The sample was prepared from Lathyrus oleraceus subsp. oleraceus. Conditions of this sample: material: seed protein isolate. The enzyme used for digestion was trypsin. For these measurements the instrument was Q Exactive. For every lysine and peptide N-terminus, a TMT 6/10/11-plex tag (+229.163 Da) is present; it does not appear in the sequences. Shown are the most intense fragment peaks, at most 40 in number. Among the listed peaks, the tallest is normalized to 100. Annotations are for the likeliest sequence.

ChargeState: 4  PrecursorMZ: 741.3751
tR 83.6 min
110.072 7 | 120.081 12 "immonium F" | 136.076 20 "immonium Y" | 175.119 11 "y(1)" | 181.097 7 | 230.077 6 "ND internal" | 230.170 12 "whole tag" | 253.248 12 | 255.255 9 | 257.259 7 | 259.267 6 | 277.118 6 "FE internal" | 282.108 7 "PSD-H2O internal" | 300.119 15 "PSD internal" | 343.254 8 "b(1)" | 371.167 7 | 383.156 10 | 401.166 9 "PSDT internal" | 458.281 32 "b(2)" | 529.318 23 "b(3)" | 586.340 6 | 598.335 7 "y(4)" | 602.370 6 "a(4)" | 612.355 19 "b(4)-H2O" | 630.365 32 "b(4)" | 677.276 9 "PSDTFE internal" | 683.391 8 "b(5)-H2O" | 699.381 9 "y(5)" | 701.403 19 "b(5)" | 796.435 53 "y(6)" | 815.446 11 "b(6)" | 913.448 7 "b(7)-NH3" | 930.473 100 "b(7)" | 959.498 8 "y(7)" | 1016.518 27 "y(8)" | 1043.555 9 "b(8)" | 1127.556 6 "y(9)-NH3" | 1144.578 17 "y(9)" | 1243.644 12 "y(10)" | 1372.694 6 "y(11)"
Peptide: LDATANDIPSDTFEVQGYPTLYFR 99%
Mods: only the fixed ones; Chemical formula: C132[13C]4H201N30[15N]O43; Calculated monoisotopic mass: 2961.4599 Da; Error: +3.8 ppm; Share of listed intensity explained: 88%; Backbone bonds with an ion: 17 of 23; Order taken from the database: P9-F13, L21-F23